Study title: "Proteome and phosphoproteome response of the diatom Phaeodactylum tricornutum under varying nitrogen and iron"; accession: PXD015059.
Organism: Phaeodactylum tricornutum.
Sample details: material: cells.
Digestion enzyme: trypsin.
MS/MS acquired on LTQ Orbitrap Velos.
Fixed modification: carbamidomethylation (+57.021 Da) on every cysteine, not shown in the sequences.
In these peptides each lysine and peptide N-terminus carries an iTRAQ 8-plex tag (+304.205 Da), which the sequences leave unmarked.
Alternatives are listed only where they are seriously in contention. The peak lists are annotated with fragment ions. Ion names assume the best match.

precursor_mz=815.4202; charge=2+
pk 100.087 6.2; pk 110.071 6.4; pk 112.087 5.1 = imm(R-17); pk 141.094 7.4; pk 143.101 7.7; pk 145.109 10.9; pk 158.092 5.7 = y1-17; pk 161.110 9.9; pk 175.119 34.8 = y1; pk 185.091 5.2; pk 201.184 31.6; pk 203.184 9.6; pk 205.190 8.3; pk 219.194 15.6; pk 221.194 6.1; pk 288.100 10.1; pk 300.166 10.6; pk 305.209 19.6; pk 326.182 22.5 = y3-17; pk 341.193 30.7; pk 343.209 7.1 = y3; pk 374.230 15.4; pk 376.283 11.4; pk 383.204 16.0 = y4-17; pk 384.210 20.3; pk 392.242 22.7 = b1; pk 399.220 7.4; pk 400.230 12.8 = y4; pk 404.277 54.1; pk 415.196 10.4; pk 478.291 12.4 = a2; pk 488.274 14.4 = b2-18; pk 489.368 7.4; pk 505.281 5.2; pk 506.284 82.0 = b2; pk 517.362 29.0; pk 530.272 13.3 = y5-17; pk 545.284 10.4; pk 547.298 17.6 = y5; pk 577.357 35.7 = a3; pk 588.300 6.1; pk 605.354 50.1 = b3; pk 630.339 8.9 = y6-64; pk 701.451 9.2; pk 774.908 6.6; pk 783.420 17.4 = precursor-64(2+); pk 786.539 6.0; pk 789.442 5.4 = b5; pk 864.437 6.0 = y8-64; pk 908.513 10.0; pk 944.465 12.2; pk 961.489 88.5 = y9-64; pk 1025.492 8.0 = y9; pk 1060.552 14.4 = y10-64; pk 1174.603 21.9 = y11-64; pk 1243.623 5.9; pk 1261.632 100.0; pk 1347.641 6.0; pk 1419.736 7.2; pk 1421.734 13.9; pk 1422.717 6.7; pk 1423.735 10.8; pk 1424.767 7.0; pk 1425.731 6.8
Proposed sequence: SNVPSFM(+15.99)FGPAR
Confidence: 99%
Modified residues: oxidation on M7 | Intensity explained: 47% | Backbone bonds with an ion: 8 of 11 | From protein: Digalactosyldiacylglycerol synthase (PHATRDRAFT_43116, B7FQP0) | Location: 543-554 | Protein's organism: Phaeodactylum tricornutum | Neutral mass: 1628.826 Da | Residues whose order the peaks leave open: P4-S5, F6-M7, P10-A11